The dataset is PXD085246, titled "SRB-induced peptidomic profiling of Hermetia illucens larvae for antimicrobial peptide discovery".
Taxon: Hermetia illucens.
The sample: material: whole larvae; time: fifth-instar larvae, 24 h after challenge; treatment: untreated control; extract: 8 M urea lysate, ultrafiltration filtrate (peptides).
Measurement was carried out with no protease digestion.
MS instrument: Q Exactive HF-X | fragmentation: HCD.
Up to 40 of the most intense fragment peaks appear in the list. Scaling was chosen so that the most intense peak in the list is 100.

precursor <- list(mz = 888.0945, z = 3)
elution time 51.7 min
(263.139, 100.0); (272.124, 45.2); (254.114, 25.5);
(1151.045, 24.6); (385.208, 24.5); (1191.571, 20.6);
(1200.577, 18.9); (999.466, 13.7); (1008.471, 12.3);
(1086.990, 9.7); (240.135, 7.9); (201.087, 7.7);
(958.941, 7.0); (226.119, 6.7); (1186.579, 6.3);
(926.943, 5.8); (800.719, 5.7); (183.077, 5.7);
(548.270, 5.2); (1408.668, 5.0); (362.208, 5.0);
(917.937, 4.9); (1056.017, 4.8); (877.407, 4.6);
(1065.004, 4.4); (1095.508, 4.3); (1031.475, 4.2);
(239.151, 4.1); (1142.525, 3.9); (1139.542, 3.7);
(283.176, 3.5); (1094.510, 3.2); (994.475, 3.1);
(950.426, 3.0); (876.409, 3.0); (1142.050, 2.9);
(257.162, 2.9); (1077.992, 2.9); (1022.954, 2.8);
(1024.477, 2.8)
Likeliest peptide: [+42.0106]-ASAIYTSEKRGSDEYGEGTQKVPF (strong, 90%)
Precursor mass error: +2.2 ppm
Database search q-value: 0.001
Measured neutral mass: 2661.262 Da
Residues whose order the peaks leave open: A1-S2, T6-D13, E14-T19, P23-F24
What each peak is:
(263.139, 100.0) [y2]; (272.124, 45.2) [b3]; (254.114, 25.5) [b3-18];
(1151.045, 24.6) [b21^2+]; (385.208, 24.5) [b4]; (1191.571, 20.6) [b22-18^2+];
(1200.577, 18.9) [b22^2+]; (999.466, 13.7) [?]; (1008.471, 12.3) [?];
(1086.990, 9.7) [b20^2+]; (240.135, 7.9) [?]; (201.087, 7.7) [b2];
(958.941, 7.0) [?]; (226.119, 6.7) [?]; (1186.579, 6.3) [?];
(926.943, 5.8) [?]; (800.719, 5.7) [?]; (183.077, 5.7) [b2-18];
(548.270, 5.2) [b5]; (1408.668, 5.0) [b13]; (362.208, 5.0) [y3];
(917.937, 4.9) [?]; (1056.017, 4.8) [?]; (877.407, 4.6) [?];
(1065.004, 4.4) [?]; (1095.508, 4.3) [?]; (1031.475, 4.2) [?];
(239.151, 4.1) [?]; (1142.525, 3.9) [b21-17^2+]; (1139.542, 3.7) [y20^2+];
(283.176, 3.5) [?]; (1094.510, 3.2) [?]; (994.475, 3.1) [?];
(950.426, 3.0) [?]; (876.409, 3.0) [?]; (1142.050, 2.9) [?];
(257.162, 2.9) [internal QK]; (1077.992, 2.9) [b20-18^2+]; (1022.954, 2.8) [b19^2+];
(1024.477, 2.8) [?]